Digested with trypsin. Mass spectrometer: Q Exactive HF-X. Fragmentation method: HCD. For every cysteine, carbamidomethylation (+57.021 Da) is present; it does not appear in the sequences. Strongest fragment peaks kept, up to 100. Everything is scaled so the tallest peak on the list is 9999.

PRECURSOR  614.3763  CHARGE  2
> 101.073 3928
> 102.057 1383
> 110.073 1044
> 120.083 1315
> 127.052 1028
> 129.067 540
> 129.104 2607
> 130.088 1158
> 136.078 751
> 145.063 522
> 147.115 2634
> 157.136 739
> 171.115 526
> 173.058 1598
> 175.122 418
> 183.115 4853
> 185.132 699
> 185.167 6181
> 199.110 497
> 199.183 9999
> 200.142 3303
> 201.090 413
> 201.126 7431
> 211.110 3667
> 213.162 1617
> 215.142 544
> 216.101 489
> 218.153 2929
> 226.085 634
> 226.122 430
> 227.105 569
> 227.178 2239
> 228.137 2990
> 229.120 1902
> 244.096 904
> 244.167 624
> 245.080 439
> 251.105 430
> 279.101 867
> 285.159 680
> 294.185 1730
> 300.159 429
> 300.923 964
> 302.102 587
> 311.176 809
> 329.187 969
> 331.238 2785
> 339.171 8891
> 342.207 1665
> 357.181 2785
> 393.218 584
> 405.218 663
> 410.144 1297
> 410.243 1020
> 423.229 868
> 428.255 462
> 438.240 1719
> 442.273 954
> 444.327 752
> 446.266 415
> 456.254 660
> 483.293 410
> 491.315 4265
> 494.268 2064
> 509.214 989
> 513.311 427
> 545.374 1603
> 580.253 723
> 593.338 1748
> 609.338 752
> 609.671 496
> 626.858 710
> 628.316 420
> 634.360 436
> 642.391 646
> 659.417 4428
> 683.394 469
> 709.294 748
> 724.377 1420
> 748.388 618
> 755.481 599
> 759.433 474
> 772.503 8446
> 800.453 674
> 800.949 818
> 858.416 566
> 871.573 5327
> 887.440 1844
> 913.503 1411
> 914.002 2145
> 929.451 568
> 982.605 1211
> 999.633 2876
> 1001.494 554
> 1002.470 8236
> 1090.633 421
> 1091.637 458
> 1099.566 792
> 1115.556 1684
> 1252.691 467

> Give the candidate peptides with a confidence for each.
EVQVLNTLLAK
Chance of being right: 0.99

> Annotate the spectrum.
ion	m/z
immonium Q	101.073
a1	102.057
y1-H2O	129.104
y1-NH3	130.088
y1	147.115
LA-CO internal	157.136
LA internal	185.132
VL-CO internal	185.167
y2-H2O	200.142
a2	201.126
b2-H2O	211.110
VL internal	213.162
TL internal	215.142
NT internal	216.101
y2	218.153
VQ internal	228.137
b2	229.120
a3	329.187
y3	331.238
b3-H2O	339.171
b3	357.181
a4	428.255
b4-H2O	438.240
LNTL internal	442.273
y4	444.327
b4	456.254
y9-H2O++	491.315
y5	545.374
y6-NH3	642.391
y6	659.417
y7-NH3	755.481
y7	772.503
y8	871.573
y9-NH3	982.605
y9	999.633
Apparently also in the isolation window: IIDYMVAEFK (2+, m/z 614.83): b2 227.178, y2 294.185, b3 342.207, y3 423.229, y4 494.268, y5 593.338, y6 724.377, y7 887.440, y8 1002.470, y9 1115.556